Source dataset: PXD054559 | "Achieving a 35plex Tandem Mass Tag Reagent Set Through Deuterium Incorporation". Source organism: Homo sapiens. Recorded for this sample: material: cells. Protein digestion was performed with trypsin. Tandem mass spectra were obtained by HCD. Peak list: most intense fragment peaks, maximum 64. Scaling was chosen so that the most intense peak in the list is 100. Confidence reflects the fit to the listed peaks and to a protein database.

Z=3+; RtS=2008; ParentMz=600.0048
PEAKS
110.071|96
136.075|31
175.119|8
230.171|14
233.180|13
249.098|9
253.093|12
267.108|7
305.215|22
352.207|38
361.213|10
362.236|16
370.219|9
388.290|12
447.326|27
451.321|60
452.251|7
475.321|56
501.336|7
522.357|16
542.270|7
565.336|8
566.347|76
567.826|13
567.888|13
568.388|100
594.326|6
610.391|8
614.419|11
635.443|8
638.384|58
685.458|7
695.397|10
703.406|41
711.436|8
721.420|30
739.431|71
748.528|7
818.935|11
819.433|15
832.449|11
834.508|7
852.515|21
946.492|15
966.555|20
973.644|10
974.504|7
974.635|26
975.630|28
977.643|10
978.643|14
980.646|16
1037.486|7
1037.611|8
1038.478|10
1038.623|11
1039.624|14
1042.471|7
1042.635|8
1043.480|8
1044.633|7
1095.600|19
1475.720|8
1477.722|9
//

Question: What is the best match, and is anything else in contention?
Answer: (tmtpro)-GIYTLNEHDK(tmtpro)
Conf.: very strong, 99%
Alternatives: n/a

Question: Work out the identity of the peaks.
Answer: 110.07 imm(H), 136.08 imm(Y), 249.10 int. EH-H2O, 253.09 int. HD, 267.11 int. EH, 305.22 intact tag, 352.21 y3(2+), 362.24 b1, 447.33 a2, 451.32 y1, 475.32 b2, 566.35 y2, 594.33 precursor-NH3(3+), 610.39 a3, 638.38 b3, 703.41 y3, 711.44 a4, 721.42 b4-H2O, 739.43 b4, 832.45 y4, 834.51 b5-H2O, 852.52 b5, 946.49 y5, 966.56 b6, 1095.60 b7

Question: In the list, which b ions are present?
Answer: b1, b2, b3, b4, b5, b6 and b7.

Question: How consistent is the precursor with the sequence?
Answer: m/z (calc) = 600.0045; error = +0.4 ppm.

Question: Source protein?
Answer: Protein FAM83B (FAM83B, Q5T0W9), residues 341 to 350.

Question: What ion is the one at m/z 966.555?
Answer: That peak, m/z 966.555, is b6: the first 6 residues (GIYTLN), charge 1+.